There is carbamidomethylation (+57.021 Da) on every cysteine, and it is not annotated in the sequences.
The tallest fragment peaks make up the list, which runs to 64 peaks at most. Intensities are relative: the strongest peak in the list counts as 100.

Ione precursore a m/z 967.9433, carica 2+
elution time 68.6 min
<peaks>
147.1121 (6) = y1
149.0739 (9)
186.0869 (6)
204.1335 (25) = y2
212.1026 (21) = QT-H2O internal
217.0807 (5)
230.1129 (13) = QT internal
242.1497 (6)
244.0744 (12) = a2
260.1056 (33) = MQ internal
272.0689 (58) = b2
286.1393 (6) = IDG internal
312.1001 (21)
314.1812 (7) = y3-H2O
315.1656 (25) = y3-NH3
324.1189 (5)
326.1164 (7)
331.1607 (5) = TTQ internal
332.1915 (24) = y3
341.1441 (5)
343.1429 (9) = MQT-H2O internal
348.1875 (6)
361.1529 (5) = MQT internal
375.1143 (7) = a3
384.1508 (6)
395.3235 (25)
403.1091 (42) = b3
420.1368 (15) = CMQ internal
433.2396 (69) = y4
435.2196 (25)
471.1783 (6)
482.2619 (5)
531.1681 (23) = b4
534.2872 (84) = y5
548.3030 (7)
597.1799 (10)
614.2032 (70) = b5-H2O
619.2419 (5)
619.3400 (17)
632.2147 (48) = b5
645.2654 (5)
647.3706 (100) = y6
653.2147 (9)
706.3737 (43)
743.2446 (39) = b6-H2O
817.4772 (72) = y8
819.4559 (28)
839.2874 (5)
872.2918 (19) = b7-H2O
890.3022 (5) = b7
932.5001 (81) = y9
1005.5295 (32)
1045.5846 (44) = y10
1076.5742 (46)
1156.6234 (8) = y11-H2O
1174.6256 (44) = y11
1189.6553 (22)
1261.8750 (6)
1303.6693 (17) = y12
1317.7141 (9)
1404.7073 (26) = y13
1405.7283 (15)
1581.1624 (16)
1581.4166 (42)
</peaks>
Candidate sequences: {"[Gln->pyro-Glu]-QCMQTEEIDGILTTQGK": "99%"}
Modifications: cyclisation to pyroglutamate on the N-terminus
Calculated mass: 1933.8761 Da
Precursor error: -2.1 ppm
Intensity explained: 70%
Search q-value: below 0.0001
Residues whose order the peaks leave open: Q1-C2, G10-I11
Probably mixed in: ANSESEQLAWLSALSNSK, charge 2, m/z 967.98; its peaks: 186.0869 (b2) | 348.1875 (y3) | 435.2196 (y4) | 548.3030 (y5) | 619.3400 (y6) | 706.3737 (y7) | 819.4559 (y8) | 1005.5295 (y9) | 1076.5742 (y10) | 1189.6553 (y11) | 1317.7141 (y12)

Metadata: Species: Schistosoma mansoni. Conditions of this sample: material: esophageal fragment of adult worm; time: adult, 45 days after mouse infection. The peptides result from digestion with trypsin. Instrument of acquisition: Q Exactive HF.